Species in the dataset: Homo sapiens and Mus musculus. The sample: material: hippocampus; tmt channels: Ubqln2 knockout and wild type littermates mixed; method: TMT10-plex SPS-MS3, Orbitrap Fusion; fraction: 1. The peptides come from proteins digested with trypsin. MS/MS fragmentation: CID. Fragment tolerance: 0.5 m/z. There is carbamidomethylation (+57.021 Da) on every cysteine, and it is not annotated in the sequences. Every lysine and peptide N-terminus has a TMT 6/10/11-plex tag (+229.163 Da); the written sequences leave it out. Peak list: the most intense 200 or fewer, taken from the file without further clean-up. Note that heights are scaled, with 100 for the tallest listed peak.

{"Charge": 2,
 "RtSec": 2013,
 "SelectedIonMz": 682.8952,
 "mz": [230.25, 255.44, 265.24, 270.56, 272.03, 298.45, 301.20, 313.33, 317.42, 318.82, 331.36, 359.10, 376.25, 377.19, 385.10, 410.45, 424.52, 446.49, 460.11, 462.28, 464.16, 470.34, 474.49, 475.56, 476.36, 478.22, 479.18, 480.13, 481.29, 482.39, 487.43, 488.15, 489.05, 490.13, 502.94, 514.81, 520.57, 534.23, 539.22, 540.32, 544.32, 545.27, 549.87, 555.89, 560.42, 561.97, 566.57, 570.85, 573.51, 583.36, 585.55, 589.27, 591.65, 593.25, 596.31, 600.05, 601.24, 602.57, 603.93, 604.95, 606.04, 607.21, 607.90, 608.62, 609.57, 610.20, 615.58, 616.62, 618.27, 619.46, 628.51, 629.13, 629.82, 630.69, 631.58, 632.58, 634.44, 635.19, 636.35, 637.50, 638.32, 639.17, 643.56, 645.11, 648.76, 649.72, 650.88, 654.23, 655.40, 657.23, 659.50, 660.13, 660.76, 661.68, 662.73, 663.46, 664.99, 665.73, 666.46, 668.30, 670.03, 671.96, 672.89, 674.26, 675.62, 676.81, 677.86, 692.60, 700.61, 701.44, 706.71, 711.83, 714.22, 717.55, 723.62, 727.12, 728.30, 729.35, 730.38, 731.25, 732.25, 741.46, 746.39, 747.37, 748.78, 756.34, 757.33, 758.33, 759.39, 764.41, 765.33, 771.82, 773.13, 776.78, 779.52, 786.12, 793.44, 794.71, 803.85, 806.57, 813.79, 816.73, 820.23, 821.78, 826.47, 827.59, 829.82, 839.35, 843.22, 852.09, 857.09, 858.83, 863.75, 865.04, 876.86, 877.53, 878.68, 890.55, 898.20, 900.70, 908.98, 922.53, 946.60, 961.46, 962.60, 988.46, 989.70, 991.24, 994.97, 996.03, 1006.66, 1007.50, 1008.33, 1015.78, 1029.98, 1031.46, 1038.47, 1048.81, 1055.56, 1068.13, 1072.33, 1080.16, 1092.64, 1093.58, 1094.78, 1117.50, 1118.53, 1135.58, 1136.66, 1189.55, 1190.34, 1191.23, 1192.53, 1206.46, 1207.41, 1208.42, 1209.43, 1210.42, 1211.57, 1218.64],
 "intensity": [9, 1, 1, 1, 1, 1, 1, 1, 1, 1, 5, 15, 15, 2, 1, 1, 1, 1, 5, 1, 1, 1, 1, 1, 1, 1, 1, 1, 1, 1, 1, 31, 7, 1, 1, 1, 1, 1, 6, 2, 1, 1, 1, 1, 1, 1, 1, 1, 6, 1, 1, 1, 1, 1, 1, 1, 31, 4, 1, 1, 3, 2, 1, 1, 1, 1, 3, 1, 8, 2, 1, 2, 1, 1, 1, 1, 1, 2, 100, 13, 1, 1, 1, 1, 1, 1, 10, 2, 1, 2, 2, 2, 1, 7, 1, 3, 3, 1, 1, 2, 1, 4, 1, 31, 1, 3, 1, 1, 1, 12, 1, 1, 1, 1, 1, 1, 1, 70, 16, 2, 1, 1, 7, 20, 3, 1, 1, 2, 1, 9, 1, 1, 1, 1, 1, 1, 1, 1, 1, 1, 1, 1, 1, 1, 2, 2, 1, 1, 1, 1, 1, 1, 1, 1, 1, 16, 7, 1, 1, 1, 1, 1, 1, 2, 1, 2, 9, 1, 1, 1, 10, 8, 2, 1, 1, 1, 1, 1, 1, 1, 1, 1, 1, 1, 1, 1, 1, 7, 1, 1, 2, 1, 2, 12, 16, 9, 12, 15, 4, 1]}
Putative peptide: EELQPYK
ID confidence: 99%
Alternatives: none found
Elemental formula: C57[13C]8H103N11[15N]2O18; Share of listed intensity explained: 62%; Bonds covered: 6 of 6; Protein's organism: Mus musculus; Observed mass: 1363.776 Da; Order not shown by the fragments: none
Fragment matches:
b1	359.10
y1	376.25
y1 isotope	377.19
a2	460.11
b2	488.15
b2 isotope	489.05
y2	539.22
y2 isotope	540.32
b3	601.24
y3-H2O	618.27
y3-H2O isotope	619.46
y3	636.35
y3 isotope	637.50
precursor-H2O^2	674.26
a4	701.44
b4	729.35
b4 isotope	730.38
y4-H2O	746.39
y4-NH3	747.37
y4	764.41
y4 isotope	765.33
y5	877.53
y5 isotope	878.68
y6-H2O	988.46
y6	1006.66
y6 isotope	1007.50